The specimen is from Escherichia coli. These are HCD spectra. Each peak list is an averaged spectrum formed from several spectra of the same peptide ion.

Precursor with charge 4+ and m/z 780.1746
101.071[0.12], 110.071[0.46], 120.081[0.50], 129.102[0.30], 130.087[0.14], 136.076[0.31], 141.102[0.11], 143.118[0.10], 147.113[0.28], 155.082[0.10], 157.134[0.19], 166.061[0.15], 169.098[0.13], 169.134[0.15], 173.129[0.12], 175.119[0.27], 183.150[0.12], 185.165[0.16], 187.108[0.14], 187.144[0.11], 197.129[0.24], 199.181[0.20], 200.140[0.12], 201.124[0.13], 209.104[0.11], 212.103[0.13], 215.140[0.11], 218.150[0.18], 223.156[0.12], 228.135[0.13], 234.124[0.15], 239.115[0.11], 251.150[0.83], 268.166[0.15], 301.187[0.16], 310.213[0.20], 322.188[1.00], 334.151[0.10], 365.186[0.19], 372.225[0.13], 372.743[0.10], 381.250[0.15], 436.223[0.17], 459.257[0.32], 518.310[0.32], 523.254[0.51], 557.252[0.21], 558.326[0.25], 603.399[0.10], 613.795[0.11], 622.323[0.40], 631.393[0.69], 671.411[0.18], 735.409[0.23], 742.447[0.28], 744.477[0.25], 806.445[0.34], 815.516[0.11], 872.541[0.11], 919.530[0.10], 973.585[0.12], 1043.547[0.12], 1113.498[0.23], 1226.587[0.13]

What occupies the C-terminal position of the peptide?
Lysine, i.e. K.

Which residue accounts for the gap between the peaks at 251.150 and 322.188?
The residue matching the gap of 71.038 is alanine (A), residue mass 71.037.

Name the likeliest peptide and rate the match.
LHAPVIIAGTPGTFTHAGTENLLALVSAM[+15.9949]AK
Estimated confidence: 99%

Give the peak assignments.
110.071 imm. H, 120.081 imm. F, 129.102 y1-H2O, 130.087 y1-NH3, 141.102 internal AP-CO, 147.113 y1, 155.082 internal PG, 169.098 internal AP, 169.134 internal PV-CO, 187.108 internal VS, 197.129 internal PV, 200.140 y2-H2O, 201.124 y2-NH3, 209.104 internal HA, 218.150 y2, 223.156 a2, 228.135 internal NL, 239.115 internal TH, 251.150 b2, 268.166 internal APV, 301.187 y3-CH4SO, 310.213 internal PVI, 322.188 b3, 365.186 y3, 372.225 y4-CH4SO, 372.743 b7++, 381.250 internal APVI, 436.223 y4, 459.257 y5-CH4SO, 518.310 b5, 523.254 y5, 558.326 y6-CH4SO, 603.399 a6, 622.323 y6, 631.393 b6, 671.411 y7-CH4SO, 735.409 y7, 742.447 y8-CH4SO, 744.477 b7, 806.445 y8, 815.516 b8, 872.541 b9, 919.530 y9, 973.585 b10, 1043.547 b21++

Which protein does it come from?
D-tagatose-1,6-bisphosphate aldolase subunit GatY (gatY, P0C8J6), residues 41 to 71.